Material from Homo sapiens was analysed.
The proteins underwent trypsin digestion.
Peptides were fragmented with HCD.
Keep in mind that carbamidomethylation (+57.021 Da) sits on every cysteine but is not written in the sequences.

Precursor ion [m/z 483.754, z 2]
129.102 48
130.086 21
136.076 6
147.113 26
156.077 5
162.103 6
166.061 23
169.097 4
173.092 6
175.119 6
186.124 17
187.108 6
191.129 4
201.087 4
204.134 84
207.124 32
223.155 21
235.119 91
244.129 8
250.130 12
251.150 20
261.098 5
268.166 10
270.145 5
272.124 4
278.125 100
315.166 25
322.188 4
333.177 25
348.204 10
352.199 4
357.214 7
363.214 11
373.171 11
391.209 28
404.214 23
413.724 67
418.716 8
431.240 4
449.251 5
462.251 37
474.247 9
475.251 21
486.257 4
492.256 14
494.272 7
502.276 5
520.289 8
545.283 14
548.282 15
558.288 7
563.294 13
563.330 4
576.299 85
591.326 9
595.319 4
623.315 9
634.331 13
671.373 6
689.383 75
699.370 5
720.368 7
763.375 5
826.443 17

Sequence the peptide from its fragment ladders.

The precursor is at m/z 483.754, its charge is 2+, and its neutral mass is 965.493 Da.

Start at 19.018 (water plus a proton) and follow the y series from the C-terminus:
y1 147.113: +128.095 = K
y2 204.134: +57.021 = G
y3 333.177: +129.043 = E
y4 404.214: +71.037 = A
y5 475.251: +71.037 = A
y6 576.299: +101.048 = T
y7 689.383: +113.084 = L/I
y8 826.443: +137.060 = H
Going from the last y ion to the whole peptide (MH+): 140.06 = P with the terminal +43.01

Here is the b series, read from the N-terminus and starting from a proton (1.007):
b2 278.125: +277.118 = perhaps N + Y (order unknown)
b3 391.209: +113.084 = L/I
b4 492.256: +101.047 = T
b5 563.294: +71.038 = A
b6 634.331: +71.037 = A
b7 763.375: +129.044 = E
Gap between the last b ion and the whole peptide (MH+, less water): 185.12 = perhaps G + K (order unknown)

We match the spectrum to (+43.01)-PHITAAEGK, calculated mass 965.493 Da. Caveat: nothing in these steps tells L from I.

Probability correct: 99%
Peaks accounted for: [(129.102, "y(1)-H2O+"), (130.086, "y(1)-NH3+"), (147.113, "y(1)+"), (173.092, "internal TA"), (186.124, "y(2)-H2O+"), (187.108, "y(2)-NH3+"), (201.087, "internal AE"), (204.134, "y(2)+"), (223.155, "internal HI-CO"), (244.129, "internal TAA"), (250.130, "a(2)+"), (251.150, "internal HI"), (272.124, "internal AAE"), (278.125, "b(2)+"), (315.166, "y(3)-H2O+"), (333.177, "y(3)+"), (352.199, "internal HIT"), (357.214, "internal ITAA"), (363.214, "a(3)+"), (373.171, "internal TAAE"), (391.209, "b(3)+"), (404.214, "y(4)+"), (413.724, "y(8)++"), (474.247, "b(4)-H2O+"), (475.251, "y(5)+"), (492.256, "b(4)+"), (545.283, "b(5)-H2O+"), (558.288, "y(6)-H2O+"), (563.294, "b(5)+"), (576.299, "y(6)+"), (634.331, "b(6)+"), (671.373, "y(7)-H2O+"), (689.383, "y(7)+"), (763.375, "b(7)+"), (826.443, "y(8)+")]